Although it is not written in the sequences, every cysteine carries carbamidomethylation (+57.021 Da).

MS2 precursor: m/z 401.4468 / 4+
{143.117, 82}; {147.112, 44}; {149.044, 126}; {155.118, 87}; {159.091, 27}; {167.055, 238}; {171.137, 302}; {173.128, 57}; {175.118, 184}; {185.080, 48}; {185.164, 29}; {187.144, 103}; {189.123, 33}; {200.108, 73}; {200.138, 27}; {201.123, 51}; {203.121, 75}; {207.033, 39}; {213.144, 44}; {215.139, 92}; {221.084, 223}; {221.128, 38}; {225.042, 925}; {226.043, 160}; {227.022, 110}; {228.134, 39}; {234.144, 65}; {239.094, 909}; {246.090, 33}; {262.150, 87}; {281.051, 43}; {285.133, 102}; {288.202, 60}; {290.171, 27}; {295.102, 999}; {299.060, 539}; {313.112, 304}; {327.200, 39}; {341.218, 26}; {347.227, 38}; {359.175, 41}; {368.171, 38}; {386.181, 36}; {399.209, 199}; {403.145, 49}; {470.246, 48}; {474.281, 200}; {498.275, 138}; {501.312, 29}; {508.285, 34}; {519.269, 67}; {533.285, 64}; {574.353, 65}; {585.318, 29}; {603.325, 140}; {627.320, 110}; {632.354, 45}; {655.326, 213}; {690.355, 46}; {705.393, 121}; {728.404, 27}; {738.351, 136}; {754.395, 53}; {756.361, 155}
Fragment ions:
  175.118 y_1
  262.150 y_2
  399.209 y_3
  200.108 y_3^2+
  498.275 y_4
  627.320 y_5
  756.361 y_6
  386.181 b_3
  738.351 y_6-H2O
  368.171 b_3-H2O
  221.128 a_2
Call: TFHFNTVEEVHSR (prob. 0.90)
Modified residues: none | Precursor mass error: -0.3 ppm | Protein's organism: Homo sapiens

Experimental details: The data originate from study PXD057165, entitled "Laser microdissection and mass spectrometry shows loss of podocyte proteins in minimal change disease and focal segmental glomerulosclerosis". Sample species: Homo sapiens. Experimental condition: material: kidney glomeruli (laser-microdissected, FFPE biopsy); clinical group: membranous nephropathy. Proteolytic enzyme: trypsin. Mass spectrometer: Q Exactive.